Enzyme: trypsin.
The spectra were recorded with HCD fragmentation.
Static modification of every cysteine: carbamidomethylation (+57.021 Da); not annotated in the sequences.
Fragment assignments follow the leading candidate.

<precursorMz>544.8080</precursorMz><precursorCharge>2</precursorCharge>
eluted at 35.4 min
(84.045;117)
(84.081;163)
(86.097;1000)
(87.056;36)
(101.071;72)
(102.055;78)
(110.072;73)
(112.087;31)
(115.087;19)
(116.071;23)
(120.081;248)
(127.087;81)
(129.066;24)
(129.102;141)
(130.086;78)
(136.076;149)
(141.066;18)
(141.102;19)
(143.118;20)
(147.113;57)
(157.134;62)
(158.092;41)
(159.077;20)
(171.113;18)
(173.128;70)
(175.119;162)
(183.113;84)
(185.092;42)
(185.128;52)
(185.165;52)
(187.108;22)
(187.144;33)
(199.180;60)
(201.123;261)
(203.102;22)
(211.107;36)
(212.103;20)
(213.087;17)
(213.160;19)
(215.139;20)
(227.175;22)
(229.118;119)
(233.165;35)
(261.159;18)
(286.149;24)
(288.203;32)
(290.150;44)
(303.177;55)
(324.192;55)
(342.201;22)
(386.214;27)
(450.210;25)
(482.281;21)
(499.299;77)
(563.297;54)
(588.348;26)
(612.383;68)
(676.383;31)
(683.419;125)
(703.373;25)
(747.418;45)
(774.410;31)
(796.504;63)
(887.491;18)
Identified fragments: 175.119 [y1+ +R] | 303.177 [y2+ +Q] | 450.210 [y3+ +M[Oxidation]] | 563.297 [y4+ +L] | 676.383 [y5+ +I] | 747.418 [y6+ +A] | 229.118 [b2+ +EV] | 342.201 [b3+ +I] | 158.092 [y1-NH3+] | 286.149 [y2-NH3+] | 386.214 [y3-CH4SO+] | 499.299 [y4-CH4SO+] | 612.383 [y5-CH4SO+] | 683.419 [y6-CH4SO+] | 796.504 [y7-CH4SO+] | 211.107 [b2-H2O+] | 324.192 [b3-H2O+] | 102.055 [a1+] | 201.123 [a2+] | 157.134 [IA-CO internal] | 185.128 [IA internal] | 185.165 [VI-CO internal] | 199.180 [IL-CO internal] | 213.160 [VI internal] | 227.175 [IL internal] | 84.045 [Imm-E-H2O] | 86.097 [Imm-L/I] | 101.071 [Imm-Q] | 112.087 [Imm-R-NH3]
Best candidate: EVIAILM[Oxidation]QR
P(correct): 99%
Calculated mass: 1087.6060 Da
Matched intensity: 62%
Bonds covered: 7 of 8
Measured neutral mass: 1087.601 Da
Stretches of unproven order: E1-V2